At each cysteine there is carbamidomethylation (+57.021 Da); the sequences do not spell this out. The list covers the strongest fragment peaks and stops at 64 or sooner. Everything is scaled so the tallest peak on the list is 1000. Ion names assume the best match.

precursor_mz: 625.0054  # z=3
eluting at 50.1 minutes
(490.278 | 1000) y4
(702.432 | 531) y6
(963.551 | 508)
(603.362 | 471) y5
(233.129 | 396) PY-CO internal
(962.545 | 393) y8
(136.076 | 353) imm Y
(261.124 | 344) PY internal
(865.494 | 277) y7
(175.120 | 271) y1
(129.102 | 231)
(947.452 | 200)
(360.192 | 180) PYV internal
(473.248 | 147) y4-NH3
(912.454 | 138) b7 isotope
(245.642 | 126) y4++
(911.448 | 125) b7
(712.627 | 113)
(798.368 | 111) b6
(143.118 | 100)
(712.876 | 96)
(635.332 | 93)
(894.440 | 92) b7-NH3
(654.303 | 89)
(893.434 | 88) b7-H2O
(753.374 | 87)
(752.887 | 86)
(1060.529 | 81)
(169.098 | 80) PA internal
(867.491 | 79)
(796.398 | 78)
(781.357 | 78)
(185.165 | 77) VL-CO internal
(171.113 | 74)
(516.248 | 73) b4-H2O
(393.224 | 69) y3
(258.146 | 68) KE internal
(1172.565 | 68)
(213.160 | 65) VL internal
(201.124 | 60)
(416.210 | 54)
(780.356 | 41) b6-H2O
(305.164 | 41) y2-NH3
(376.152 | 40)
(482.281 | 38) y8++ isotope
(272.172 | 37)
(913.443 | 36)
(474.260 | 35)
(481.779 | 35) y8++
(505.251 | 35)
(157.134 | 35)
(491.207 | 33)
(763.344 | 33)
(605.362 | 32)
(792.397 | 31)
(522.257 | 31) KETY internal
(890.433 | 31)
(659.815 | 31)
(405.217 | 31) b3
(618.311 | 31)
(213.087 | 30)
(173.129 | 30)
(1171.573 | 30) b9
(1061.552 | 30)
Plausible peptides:
1. EFKETYLPYVLPAFR	99%
Modified residues: none | Calculated mass: 1871.9822 Da | Matched intensity: 68% | Cleavages seen: 9 of 14 | Stretches of unproven order: E1-K3, E4-Y6, A13-F14

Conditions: The sample originates from Burkholderia sp. H5.7(2011). Proteins were digested with trypsin. Instrument of acquisition: Q Exactive.